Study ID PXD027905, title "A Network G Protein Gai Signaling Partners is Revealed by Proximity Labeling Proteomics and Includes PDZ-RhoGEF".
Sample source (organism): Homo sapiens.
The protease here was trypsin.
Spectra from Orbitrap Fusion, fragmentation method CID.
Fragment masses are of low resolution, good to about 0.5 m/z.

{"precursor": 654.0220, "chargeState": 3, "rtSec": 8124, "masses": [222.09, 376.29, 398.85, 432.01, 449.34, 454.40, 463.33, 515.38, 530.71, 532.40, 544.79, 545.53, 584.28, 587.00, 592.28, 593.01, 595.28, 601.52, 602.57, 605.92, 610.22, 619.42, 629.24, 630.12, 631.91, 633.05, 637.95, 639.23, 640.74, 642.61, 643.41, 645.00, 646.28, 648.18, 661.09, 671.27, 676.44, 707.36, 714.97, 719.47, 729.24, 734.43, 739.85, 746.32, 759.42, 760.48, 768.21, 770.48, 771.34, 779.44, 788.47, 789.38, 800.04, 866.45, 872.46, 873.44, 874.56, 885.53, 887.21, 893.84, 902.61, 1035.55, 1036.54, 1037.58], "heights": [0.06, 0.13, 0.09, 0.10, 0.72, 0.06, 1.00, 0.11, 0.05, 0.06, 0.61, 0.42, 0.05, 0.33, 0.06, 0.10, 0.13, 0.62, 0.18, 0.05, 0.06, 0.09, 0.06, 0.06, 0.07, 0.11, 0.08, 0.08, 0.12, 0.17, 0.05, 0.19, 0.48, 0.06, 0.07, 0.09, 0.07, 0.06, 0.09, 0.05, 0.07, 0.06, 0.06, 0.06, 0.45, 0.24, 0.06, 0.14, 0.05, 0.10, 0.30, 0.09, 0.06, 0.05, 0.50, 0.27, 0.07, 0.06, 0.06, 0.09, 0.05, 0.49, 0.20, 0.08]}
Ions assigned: 532.40: y4, 646.28: y5, 759.42: y6, 872.46: y7, 1035.55: y8, 587.00: y9++, 515.38: b3, 788.47: b5, 463.33: b6++, 544.79: b7++, 601.52: b8++, 779.44: b11++, 893.84: b13++, 770.48: b5-H2O or b11-H2O++, 789.38: b5 isotope, 873.44: y7 isotope, 1036.54: y8 isotope
Candidates, best first:
1. [TMT6plex]-SVVSWHYLINEIDR, probability 99%
Elemental formula: C87[13C]4H139N22[15N]O25 | Intensity explained: 55% | From protein: Dystonin (DST, Q03001) | Protein positions: 975-988 | Organism: Homo sapiens